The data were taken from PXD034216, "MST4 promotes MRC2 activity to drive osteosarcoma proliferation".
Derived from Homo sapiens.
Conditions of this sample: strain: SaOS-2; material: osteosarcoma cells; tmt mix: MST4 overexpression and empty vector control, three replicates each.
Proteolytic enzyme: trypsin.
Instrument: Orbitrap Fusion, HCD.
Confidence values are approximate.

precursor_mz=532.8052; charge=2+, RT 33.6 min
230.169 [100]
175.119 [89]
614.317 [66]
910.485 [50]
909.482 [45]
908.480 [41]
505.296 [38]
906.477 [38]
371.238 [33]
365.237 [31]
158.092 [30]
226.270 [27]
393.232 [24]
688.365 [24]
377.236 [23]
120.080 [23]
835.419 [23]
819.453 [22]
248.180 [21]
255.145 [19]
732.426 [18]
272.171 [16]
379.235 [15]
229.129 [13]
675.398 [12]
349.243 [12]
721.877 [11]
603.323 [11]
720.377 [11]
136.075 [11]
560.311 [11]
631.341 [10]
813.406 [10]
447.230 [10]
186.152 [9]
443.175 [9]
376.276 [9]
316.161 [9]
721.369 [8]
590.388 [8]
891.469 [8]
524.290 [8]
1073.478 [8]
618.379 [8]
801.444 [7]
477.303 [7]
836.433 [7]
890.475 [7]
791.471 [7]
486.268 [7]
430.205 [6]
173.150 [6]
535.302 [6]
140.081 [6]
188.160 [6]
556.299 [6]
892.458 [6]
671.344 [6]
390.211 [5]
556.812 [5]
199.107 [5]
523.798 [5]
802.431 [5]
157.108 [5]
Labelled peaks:
m/z 175.119: y1
m/z 390.211: y4
m/z 447.230: y5
m/z 560.311: y6
m/z 688.365: y7
m/z 377.236: b1
m/z 505.296: b2
m/z 618.379: b3
m/z 675.398: b4
m/z 732.426: b5
m/z 819.453: b6
m/z 157.108: y1-H2O
m/z 158.092: y1-NH3
m/z 229.129: y2-NH3
m/z 316.161: y3-NH3
m/z 430.205: y5-NH3
m/z 671.344: y7-NH3
m/z 801.444: b6-H2O
m/z 802.431: b6-NH3
m/z 349.243: a1
m/z 477.303: a2
m/z 590.388: a3
m/z 523.798: precursor-H2O++
m/z 524.290: precursor-NH3++
m/z 120.080: F immonium
m/z 230.169: tag ion
Likeliest peptide: (tmt)-FQLGGSAR
Conf.: confident
Modifications: a TMT 6/10/11-plex tag on the N-terminus | Chemical formula: C44[13C]4H78N13[15N]O13 | Precursor error: -1.8 ppm | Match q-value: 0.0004 | From protein: UPF0696 protein C11orf68 (C11orf68, Q9H3H3) | Residues: 271-278 | Observed mass: 1063.596 Da | Residues whose order the peaks leave open: none